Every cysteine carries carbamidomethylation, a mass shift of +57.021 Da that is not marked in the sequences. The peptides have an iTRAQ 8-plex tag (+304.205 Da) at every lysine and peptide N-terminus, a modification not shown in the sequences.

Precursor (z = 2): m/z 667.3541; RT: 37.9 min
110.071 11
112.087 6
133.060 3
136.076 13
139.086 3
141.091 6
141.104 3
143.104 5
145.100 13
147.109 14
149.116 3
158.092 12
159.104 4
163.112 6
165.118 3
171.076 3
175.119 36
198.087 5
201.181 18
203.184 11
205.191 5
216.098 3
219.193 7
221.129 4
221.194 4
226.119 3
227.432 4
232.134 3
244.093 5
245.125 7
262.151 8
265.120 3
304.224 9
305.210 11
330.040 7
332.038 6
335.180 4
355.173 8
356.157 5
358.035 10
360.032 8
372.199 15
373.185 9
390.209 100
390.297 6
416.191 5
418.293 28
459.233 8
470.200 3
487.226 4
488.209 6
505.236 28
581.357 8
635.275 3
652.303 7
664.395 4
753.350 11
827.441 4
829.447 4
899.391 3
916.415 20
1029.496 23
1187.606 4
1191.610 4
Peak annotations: 390.209 = y3, 175.119 = y1, 505.236 = y4, 418.293 = b1, 916.415 = y7, 372.199 = y3-H2O, 136.076 = imm(Y), 158.092 = y1-NH3, 305.210 = cleaved tag, 753.350 = y6, 373.185 = y3-NH3, 262.151 = y2, 581.357 = b2, 245.125 = y2-NH3, 652.303 = y5, 488.209 = y4-NH3, 112.087 = imm(R-NH3), 390.297 = a1, 244.093 = N[+0.9840]Q internal, 198.087 = QS-H2O internal, 487.226 = y4-H2O, 664.395 = b3-H2O, 635.275 = y5-NH3, 216.098 = QS internal, 265.120 = YT internal, 899.391 = y7-NH3
Candidate: IYTFN[+0.9840]QSR (prob. 99%)
Modifications: deamidation on N5; Elemental formula: C53[13C]7H92N15[15N]O18; Monoisotopic mass: 1332.6981 Da; Precursor mass error: -3.3 ppm; Matched intensity: 59%; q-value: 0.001; Protein: UTP--glucose-1-phosphate uridylyltransferase (UGP2, A0A8C2QV41); Location: 194-201; Protein's organism: Capra hircus; Order not shown by the fragments: none

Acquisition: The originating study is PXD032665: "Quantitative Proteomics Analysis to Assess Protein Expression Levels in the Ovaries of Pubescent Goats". organism=Capra hircus. Protein cleavage by trypsin. MS instrument: Q Exactive HF.